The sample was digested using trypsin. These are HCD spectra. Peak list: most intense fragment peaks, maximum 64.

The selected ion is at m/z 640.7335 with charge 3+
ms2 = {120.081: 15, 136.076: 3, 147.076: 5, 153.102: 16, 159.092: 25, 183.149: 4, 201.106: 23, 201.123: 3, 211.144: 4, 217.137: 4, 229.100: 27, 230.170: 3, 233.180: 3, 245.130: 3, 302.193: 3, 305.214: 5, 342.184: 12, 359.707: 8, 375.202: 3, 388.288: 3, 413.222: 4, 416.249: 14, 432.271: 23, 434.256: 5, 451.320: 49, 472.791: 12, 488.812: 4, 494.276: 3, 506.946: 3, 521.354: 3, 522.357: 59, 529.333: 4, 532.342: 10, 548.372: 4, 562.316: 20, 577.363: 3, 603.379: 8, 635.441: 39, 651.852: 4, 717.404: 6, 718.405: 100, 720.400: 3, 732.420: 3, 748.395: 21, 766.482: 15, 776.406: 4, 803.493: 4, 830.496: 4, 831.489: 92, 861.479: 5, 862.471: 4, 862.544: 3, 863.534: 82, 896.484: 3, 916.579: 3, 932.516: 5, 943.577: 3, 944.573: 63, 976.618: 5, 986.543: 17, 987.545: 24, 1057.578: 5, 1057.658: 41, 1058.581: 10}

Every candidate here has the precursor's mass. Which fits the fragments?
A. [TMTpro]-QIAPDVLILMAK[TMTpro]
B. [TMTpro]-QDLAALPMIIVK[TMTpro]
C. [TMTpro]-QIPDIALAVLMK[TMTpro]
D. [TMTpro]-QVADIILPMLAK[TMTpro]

Answer: D
Counting the matched b and y ions gives 3 for A, 2 for B, 1 for C and 14 for D.

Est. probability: 99%
Interpreted peaks:
* 451.320 = y1
* 522.357 = y2
* 635.441 = y3
* 766.482 = y4
* 863.534 = y5
* 432.271 = y5^2
* 976.618 = y6
* 488.812 = y6^2
* 532.342 = b2
* 603.379 = b3
* 718.405 = b4
* 831.489 = b5
* 944.573 = b6
* 1057.658 = b7
* 803.493 = a5
* 916.579 = a6
* 183.149 = int LP-CO
* 201.106 = int PM-CO
* 211.144 = int LP
* 217.137 = int ML-CO
* 229.100 = int PM
* 245.130 = int ML
* 342.184 = int LPM
* 413.222 = int PMLA
* 305.214 = intact tag